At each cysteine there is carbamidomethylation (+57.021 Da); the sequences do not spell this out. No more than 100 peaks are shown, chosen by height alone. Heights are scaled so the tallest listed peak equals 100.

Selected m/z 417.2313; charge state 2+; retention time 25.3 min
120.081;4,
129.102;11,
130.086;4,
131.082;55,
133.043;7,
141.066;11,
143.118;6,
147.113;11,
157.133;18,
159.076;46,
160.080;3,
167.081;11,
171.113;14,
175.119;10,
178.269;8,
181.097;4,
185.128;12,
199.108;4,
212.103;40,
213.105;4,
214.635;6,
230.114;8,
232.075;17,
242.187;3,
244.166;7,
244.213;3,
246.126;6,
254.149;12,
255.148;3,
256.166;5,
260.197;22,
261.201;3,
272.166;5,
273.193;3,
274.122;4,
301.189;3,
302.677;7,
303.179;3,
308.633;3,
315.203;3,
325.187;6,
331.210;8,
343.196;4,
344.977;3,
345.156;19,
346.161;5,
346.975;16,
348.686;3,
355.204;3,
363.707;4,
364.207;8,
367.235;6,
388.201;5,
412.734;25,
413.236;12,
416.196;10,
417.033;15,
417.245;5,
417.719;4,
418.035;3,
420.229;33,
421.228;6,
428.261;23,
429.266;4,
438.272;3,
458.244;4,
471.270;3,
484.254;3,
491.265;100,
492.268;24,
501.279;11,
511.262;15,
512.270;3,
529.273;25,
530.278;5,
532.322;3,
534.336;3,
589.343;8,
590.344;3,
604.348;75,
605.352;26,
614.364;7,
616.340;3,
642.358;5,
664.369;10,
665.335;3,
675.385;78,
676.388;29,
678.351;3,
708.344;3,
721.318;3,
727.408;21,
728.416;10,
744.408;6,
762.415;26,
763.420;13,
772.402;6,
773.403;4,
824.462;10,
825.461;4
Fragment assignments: 129.102 is y1-H2O; 130.086 is y1-NH3; 131.082 is a2; 133.043 is C(cam) immonium; 141.066 is b2-H2O; 147.113 is y1; 157.133 is internal-AL-CO; 159.076 is b2; 160.080 is b2 M+1; 185.128 is internal-AL; 212.103 is b3-H2O; 213.105 is b3-H2O M+1; 230.114 is b3; 232.075 is internal-AC; 242.187 is y2-H2O; 246.126 is internal-CL-CO; 256.166 is internal-ALA; 260.197 is y2; 261.201 is y2 M+1; 274.122 is internal-CL; 302.677 is y5 2+; 303.179 is y5 2+ M+1; 315.203 is a4; 325.187 is b4-H2O; 343.196 is b4; 416.196 is internal-ALAC; 420.229 is y3; 458.244 is internal-LACL; 491.265 is y4; 492.268 is y4 M+1; 604.348 is y5; 605.352 is y5 M+1; 675.385 is y6; 676.388 is y6 M+1; 744.408 is y7-H2O; 762.415 is y7; 763.420 is y7 M+1
Interpretation: ASALACLK [confident]
Calculated mass: 832.4477 Da | Matched intensity: 62% | Source protein: Dihydrolipoyllysine-residue acetyltransferase component of pyruvate dehydrogenase complex, mitochondrial (Dlat, Q8BMF4) | Organism: Mus musculus | Observed mass: 832.448 Da | Residues whose order the peaks leave open: none

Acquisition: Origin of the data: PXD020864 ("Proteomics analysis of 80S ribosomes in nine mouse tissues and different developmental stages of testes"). Sample from Mus musculus. Conditions of this sample: material: brain; time: adult; extract: 80S ribosome (monosome) proteins. Digestion protease: trypsin. MS2 spectra: HCD, acquired on Orbitrap Fusion Lumos.